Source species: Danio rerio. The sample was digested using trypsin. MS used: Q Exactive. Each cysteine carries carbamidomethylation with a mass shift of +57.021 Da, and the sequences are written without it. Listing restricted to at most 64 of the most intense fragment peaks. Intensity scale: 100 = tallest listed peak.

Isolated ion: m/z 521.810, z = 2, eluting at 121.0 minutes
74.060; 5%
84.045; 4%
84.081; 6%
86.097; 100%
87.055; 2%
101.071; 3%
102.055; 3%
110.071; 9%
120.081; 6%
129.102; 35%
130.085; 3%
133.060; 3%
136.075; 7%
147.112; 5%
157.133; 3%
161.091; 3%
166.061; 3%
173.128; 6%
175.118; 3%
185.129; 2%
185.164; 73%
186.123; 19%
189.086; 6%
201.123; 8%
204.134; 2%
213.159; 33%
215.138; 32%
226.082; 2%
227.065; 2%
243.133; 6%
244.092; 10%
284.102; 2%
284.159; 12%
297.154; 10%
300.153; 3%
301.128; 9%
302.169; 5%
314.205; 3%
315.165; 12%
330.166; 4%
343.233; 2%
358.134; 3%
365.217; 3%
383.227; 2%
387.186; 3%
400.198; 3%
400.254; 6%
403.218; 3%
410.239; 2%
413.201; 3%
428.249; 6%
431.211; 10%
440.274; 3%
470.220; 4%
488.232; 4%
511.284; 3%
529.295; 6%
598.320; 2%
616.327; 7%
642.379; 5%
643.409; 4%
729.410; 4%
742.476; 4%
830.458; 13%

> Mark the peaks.
imm. L/I = 86.097 | a2 = 185.164 | b2 = 213.159 | y2 = 215.138 | GK internal = 186.123 | y8 = 830.458 | EGK internal = 315.165 | TSL-H2O internal = 284.159 | EGK-H2O internal = 297.154 | TSLE internal = 431.211 | VT internal = 201.123 | y4 = 400.254 | TS internal = 189.086 | imm. K-NH3 = 84.081 | LE internal = 243.133 | y5 = 529.295 | VT-CO internal = 173.128 | LEGK internal = 428.249 | imm. T = 74.060 | TSL internal = 302.169 | y6 = 642.379 | imm. E-H2O = 84.045 | SLE internal = 330.166 | y7 = 729.410 | LEG internal = 300.153 | y5-H2O = 511.284 | b3 = 314.205 | TS-CO internal = 161.091 | imm. E = 102.055 | SLEG internal = 387.186 | b4-H2O = 383.227 | y3 = 343.233

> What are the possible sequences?
* IVTSLEGKPV (0.99)